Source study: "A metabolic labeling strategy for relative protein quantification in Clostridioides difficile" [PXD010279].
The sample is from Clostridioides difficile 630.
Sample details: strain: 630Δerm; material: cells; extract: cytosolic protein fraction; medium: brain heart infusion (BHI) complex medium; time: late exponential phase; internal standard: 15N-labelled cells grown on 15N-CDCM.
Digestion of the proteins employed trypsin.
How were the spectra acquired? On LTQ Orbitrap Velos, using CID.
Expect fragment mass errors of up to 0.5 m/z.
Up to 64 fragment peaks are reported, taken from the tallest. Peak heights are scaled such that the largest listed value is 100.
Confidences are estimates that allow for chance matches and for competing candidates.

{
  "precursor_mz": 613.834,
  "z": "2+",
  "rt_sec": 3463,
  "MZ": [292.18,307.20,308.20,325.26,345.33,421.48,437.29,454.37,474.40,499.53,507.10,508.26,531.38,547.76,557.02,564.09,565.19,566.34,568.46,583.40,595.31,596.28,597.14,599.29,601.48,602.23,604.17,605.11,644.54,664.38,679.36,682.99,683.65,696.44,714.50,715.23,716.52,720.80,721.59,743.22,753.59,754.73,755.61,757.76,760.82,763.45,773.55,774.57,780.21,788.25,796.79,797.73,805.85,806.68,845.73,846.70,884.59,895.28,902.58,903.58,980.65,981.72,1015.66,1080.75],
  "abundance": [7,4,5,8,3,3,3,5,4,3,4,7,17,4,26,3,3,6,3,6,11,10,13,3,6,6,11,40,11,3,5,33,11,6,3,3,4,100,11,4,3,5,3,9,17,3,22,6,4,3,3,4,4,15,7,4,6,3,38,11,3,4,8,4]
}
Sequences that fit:
1) NPIEEIGEVVK, probability 0.99
Calculated mass: 1225.6554 Da
Intensity explained: 41%
Bond coverage: 10 of 10
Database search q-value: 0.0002
Measured neutral mass: 1225.653 Da
Stretches of unproven order: none
Identified fragments: 345.33 y3 | 474.40 y4 | 531.38 y5 | 644.54 y6 | 773.55 y7 | 902.58 y8 | 1015.66 y9 | 557.02 y10^2+ | 325.26 b3 | 454.37 b4 | 583.40 b5 | 696.44 b6 | 753.59 b7 | 981.72 b9 | 1080.75 b10 | 884.59 y8-18 | 307.20 b3-18 | 308.20 b3-17 | 437.29 b4-17 | 566.34 b5-17 | 679.36 b6-17 | 605.11 precursor-18^2+ | 774.57 y7 13C | 903.58 y8 13C